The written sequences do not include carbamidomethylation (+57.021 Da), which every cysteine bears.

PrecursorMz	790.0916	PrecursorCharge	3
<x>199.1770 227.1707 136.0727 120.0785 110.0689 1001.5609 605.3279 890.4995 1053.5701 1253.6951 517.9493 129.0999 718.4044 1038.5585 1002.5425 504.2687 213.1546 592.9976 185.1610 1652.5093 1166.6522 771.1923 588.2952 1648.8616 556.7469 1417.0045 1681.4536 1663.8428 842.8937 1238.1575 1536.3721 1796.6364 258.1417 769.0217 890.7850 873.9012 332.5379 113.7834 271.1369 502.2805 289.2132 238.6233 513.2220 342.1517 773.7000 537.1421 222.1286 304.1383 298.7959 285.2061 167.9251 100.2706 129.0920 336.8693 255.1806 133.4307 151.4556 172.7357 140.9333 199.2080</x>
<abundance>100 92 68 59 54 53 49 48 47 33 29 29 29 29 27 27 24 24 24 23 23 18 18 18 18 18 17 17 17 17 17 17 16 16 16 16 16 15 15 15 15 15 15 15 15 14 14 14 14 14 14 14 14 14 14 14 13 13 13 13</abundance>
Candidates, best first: {"IILGGFSQGGALSLYTALTTQQK picked at isotope +1": 0.55, "IILGGFSQ[+0.9840]GGALSLYTALTTQQK": 0.35}
Deamidation and a 13C precursor both add about 1 Da.
Neutral mass: 2367.253 Da (M+1 peak)
Labelled peaks, taking the likeliest candidate:
ion	m/z
y4	504.27
y5 +T	605.33
y6 +L	718.40
y8 +TA	890.50
y9 +Y	1053.57
y10 +L	1166.65
y11 +S	1253.70
b11	1001.56
y2-NH3	258.14
y5-NH3	588.30
a2	199.18
imm. F	120.08
imm. Y	136.07

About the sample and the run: Species sampled: Homo sapiens. Cleaved with trypsin. Spectra were acquired by HCD fragmentation.